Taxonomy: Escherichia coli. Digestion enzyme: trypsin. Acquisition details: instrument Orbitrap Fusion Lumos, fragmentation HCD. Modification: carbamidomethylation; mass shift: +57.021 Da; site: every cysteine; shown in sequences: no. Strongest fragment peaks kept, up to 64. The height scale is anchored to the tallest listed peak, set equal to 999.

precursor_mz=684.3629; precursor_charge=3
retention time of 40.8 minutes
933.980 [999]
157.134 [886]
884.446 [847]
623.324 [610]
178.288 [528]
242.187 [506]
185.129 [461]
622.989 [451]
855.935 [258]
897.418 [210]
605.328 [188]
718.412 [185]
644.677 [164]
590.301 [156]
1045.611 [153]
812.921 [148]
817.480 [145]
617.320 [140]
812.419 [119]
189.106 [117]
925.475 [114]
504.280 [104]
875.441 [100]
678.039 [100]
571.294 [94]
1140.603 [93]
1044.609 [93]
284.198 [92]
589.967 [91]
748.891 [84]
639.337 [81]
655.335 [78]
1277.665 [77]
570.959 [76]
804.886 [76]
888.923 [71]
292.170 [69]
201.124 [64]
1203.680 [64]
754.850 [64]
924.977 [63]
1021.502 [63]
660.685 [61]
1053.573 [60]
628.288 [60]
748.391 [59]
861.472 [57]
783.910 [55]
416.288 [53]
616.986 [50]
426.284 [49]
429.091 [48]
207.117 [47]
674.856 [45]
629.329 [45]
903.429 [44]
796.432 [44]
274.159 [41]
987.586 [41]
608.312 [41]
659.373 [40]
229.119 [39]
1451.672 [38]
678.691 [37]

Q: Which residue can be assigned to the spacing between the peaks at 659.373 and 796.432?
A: The interval measures 137.059 and matches histidine (H), residue mass 137.059.

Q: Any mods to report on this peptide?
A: Negative.

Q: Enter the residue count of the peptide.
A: It contains 21 residues.

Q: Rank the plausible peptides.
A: AIVGSGAFAHSSGIHQDGVLK, 0.99

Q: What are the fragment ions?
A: 933.980 is y19^2+; 157.134 is a2; 884.446 is y18^2+; 623.324 is y19^3+ M+1; 242.187 is y2-H2O; 185.129 is b2; 622.989 is y19^3+; 855.935 is y17^2+; 590.301 is y18^3+ M+1; 812.921 is y16^2+ M+1; 812.419 is y16^2+; 925.475 is y19-NH3^2+; 875.441 is y18-H2O^2+; 1140.603 is y11; 284.198 is b3; 589.967 is y18^3+; 748.891 is y14^2+ M+1; 639.337 is y12^2+; 1277.665 is y12; 924.977 is y19-H2O^2+; 660.685 is y20^3+; 1053.573 is y10; 748.391 is y14^2+; 783.910 is y15^2+; 416.288 is y4; 674.856 is y13^2+; 796.432 is y7; 659.373 is y6; 678.691 is prec-NH3^3+